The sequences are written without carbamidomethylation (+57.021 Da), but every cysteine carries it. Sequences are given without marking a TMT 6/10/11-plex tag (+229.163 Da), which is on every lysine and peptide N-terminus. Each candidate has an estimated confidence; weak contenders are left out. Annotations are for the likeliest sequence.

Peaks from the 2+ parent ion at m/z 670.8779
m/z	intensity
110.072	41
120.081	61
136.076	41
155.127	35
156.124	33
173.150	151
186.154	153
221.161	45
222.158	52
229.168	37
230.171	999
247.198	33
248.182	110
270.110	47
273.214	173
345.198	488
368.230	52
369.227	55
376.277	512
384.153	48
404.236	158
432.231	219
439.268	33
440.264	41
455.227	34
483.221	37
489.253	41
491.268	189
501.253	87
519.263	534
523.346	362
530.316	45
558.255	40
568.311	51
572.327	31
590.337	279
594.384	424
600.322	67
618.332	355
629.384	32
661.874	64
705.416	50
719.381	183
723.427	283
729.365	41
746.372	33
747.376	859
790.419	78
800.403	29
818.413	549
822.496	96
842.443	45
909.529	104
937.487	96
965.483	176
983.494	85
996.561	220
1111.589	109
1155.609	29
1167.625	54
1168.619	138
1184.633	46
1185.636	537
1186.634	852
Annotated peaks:
y1+	376.277
y2+	523.346
y3+	594.384
y4+	723.427
y5+	822.496
y6+	909.529
y7+	996.561
b1+	345.198
b2+	432.231
b3+	519.263
b4+	618.332
b5+	747.376
b6+	818.413
b7+	965.483
y4-H2O+	705.416
b3-H2O+	501.253
b4-H2O+	600.322
b5-H2O+	729.365
b6-H2O+	800.403
a2+	404.236
a3+	491.268
a4+	590.337
a5+	719.381
a6+	790.419
a7+	937.487
parent-H2O++	661.874
F immonium	120.081
tag ion	230.171
Plausible peptides:
1. N(deam)SSVEAFK (99%)
Molecular formula: C54[13C]8H99N11[15N]2O19
Precursor mass error: +1.7 ppm
Share of listed intensity explained: 69%
Backbone bonds with an ion: 7 of 7
Organism: Mus musculus

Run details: Source species: Mus musculus. The sample: strain: C57BL/6J; material: pancreatic islets.